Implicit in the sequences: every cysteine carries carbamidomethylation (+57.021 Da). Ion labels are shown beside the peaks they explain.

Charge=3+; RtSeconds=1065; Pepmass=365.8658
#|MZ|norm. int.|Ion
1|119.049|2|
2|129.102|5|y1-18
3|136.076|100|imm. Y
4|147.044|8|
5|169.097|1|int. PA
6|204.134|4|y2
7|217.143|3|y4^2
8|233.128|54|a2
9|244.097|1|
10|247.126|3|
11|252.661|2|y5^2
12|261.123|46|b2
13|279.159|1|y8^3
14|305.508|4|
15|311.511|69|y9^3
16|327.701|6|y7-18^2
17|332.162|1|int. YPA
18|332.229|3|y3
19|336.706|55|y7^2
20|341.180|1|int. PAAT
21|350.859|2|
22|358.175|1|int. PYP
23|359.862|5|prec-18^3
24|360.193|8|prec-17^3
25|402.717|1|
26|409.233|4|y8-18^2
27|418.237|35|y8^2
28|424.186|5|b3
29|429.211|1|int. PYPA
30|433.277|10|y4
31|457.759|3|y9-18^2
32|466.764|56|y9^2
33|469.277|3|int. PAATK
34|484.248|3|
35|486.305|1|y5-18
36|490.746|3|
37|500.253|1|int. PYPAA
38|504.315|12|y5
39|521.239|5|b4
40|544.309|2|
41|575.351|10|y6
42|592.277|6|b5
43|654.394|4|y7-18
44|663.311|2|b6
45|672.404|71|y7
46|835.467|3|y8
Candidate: YPYPAATKGK
Match confidence: 0.99
Formula: C52H78N12O14 | Precursor mass error: -0.4 ppm | Observed mass: 1094.576 Da

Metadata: Recorded for this sample: run type: standard. MS2 fragmentation method: HCD. These are synthetic peptides, not a digest.